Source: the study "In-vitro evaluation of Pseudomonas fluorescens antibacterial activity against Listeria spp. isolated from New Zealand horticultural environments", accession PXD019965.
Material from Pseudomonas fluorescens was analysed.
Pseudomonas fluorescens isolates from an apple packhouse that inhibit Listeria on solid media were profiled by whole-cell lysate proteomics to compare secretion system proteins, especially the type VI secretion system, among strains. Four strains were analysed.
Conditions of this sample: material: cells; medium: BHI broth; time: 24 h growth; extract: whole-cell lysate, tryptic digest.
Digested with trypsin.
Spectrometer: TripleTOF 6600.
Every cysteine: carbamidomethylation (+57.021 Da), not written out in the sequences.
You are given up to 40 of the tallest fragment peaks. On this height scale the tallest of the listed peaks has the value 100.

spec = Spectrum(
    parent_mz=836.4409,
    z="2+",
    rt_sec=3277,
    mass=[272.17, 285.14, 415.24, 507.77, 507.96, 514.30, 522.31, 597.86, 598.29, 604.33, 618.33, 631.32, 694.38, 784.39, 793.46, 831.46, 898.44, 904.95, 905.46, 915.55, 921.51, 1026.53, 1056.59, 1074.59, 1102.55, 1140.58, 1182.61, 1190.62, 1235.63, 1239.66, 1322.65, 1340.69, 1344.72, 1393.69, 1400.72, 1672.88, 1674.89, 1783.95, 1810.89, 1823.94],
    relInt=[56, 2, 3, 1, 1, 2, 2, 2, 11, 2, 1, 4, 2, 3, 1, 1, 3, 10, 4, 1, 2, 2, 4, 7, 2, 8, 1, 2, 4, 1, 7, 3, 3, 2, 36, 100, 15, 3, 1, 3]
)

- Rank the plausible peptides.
    AFITVNKNSVPNDPR (99%)

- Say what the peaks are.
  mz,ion
272.17,y2+
1400.72,b13+
598.29,y5+
1140.58,y10+
1074.59,b10+
1056.59,b10-H2O+
1340.69,y12+
784.39,y7+
898.44,y8+
415.24,b4-H2O+
1026.53,y9+
514.30,b5-H2O+
1239.66,y11+

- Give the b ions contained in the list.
  b10 and b13.

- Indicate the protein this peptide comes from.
  Serine hydroxymethyltransferase 2 (glyA2, Q3K6J0), residues 339 to 353.